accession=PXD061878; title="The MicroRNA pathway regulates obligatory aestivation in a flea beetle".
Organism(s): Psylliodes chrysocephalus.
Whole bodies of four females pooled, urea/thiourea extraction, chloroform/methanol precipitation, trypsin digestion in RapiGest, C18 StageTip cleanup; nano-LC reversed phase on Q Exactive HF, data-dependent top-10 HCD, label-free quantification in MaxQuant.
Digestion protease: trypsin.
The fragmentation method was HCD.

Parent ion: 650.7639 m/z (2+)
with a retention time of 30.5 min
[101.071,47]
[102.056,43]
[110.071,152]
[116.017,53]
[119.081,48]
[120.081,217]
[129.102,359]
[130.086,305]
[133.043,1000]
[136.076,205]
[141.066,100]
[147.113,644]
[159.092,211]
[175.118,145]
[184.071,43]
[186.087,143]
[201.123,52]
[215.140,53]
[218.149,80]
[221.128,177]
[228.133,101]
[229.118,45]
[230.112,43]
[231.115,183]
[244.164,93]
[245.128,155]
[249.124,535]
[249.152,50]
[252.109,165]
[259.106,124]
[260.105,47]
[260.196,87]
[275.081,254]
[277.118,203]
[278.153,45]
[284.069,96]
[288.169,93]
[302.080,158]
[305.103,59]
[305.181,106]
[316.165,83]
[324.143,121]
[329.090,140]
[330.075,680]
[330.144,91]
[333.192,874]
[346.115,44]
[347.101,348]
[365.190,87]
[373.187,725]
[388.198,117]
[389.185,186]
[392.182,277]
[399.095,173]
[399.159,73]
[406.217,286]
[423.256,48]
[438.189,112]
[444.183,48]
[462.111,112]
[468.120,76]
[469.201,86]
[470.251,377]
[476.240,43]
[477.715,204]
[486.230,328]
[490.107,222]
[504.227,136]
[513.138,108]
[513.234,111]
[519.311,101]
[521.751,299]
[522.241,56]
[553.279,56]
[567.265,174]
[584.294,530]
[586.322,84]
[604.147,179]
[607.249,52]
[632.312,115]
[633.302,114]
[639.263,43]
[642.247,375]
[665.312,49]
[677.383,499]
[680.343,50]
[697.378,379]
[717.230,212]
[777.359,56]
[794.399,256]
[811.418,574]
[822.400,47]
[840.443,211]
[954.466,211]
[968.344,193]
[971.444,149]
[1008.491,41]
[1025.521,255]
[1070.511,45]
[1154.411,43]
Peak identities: 147.113 (y1) | 333.192 (y2) | 470.251 (y3) | 584.294 (y4) | 697.378 (y5) | 811.418 (y6) | 406.217 (y6++) | 971.444 (y7) | 486.230 (y7++) | 521.751 (y8++) | 330.075 (b3) | 490.107 (b4) | 604.147 (b5) | 717.230 (b6) | 968.344 (b8) | 1154.411 (b9) | 129.102 (y1-H2O) | 130.086 (y1-NH3) | 316.165 (y2-NH3) | 567.265 (y4-NH3) | 680.343 (y5-NH3) | 794.399 (y6-NH3) | 477.715 (y7-NH3++) | 513.234 (y8-NH3++) | 116.017 (a1) | 302.080 (a3) | 462.111 (a4) | 642.247 (precursor-NH3++) | 228.133 (int(NL)) | 252.109 (int(NH)) | 275.081 (int(C(+57.02)N)) | 324.143 (int(HW)) | 346.115 (int(AC(+57.02)N)) | 347.101 (int(DAC(+57.02))) | 365.190 (int(LNH)) | 438.189 (int(NHW)) | 110.071 (imm. H) | 133.043 (imm. C(cam)) | 159.092 (imm. W)
Ranked matches:
#1 C(+39.99)DAC(+57.02)NLNHWK [75%]
Neutral mass: 1299.513 Da